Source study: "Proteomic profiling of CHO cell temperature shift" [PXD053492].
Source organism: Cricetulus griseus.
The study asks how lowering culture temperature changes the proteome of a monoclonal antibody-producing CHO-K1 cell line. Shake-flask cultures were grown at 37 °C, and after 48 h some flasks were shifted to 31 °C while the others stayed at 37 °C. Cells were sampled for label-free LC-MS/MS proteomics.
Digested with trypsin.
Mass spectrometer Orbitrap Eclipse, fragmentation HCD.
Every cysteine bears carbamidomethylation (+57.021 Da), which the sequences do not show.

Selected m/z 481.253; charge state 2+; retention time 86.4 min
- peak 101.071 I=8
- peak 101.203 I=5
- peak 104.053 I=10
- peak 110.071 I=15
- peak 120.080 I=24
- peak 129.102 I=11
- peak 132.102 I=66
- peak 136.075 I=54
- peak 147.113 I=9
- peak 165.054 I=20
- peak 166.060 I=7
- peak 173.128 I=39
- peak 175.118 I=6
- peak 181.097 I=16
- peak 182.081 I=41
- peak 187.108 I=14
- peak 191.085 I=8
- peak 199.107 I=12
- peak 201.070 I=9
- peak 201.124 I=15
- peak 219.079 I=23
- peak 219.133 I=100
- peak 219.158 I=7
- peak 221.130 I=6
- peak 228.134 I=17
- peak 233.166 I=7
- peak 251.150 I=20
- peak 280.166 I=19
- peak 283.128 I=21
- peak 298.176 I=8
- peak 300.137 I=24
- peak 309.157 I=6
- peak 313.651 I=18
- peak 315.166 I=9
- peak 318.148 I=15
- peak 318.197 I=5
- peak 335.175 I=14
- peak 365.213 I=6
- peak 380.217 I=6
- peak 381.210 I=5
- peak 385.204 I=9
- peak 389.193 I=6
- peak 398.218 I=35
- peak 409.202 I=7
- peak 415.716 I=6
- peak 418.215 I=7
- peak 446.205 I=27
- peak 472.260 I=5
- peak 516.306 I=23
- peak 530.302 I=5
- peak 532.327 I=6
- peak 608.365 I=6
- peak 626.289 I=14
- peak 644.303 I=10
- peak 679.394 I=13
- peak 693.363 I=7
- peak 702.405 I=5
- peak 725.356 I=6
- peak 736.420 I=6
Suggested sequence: MSVQPTVSL (99%)
Modified residues: none; Monoisotopic mass: 960.4950 Da; Explained intensity: 43%; Bonds covered: 6 of 8; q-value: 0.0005; Measured neutral mass: 960.491 Da; Stretches of unproven order: M1-S2, P5-T6
Peak assignments: {"immonium Q": 101.071, "immonium M": 104.053, "y1": 132.102, "a2": 191.085, "b2-H2O": 201.070, "y2-H2O": 201.124, "b2": 219.079, "y2": 219.133, "PTV-H2O internal": 280.166, "PTV internal": 298.176, "b3-H2O": 300.137, "SVQ internal": 315.166, "b3": 318.148, "PTVS internal": 385.204, "b4": 446.205, "y5": 516.306, "b6-H2O": 626.289, "b6": 644.303, "b7-H2O": 725.356}